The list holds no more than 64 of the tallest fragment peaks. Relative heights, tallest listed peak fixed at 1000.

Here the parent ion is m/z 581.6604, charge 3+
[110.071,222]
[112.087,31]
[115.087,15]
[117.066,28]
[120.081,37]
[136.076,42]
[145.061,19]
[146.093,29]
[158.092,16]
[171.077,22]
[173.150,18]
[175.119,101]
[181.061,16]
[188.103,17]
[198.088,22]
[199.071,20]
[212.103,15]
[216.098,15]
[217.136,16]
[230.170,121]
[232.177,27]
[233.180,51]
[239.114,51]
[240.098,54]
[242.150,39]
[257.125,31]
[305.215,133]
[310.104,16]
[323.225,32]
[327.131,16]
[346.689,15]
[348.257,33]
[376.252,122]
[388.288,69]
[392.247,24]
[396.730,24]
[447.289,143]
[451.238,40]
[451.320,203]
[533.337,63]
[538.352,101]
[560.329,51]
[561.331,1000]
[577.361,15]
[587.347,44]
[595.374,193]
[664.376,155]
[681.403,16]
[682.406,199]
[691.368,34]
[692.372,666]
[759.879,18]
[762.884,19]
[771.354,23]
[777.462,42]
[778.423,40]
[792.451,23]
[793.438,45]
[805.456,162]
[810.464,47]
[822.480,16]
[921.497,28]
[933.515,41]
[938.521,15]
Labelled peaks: internal SG-CO (117.066) | internal SG (145.061) | internal QS-CO (188.103) | internal QS-H2O (198.088) | internal QS (216.098) | internal LQ (242.150) | internal QQ (257.125) | whole tag (305.215) | a1 (348.257) | b1 (376.252) | y5-H2O++ (396.730) | b2 (447.289) | y1 (451.320) | a3 (533.337) | y2 (538.352) | b3 (561.331) | y3-H2O (577.361) | y3 (595.374) | a4 (664.376) | y4 (682.406) | b4 (692.372) | a5 (777.462) | y5-H2O (792.451) | y5-NH3 (793.438) | b5 (805.456) | y5 (810.464) | y6-NH3 (921.497) | b6 (933.515) | y6 (938.521)
Top hit: (tmtpro)-AANMLQQSGSK(tmtpro)
Assignment confidence: high
Mods: a TMTpro tag on the N-terminus and a TMTpro tag on K11; Monoisotopic mass: 1741.9642 Da; Cleavages seen: 10 of 10; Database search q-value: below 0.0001; Protein: ATP-dependent DNA helicase Q1 (RECQL, P46063); Location: 627-637; Protein's organism: Homo sapiens; Measured neutral mass: 1741.959 Da

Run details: Species of origin: Homo sapiens. The sample: strain: LNCaP; material: nuclear lysate. The sample was digested using trypsin. Acquisition: HCD on Orbitrap Exploris 480.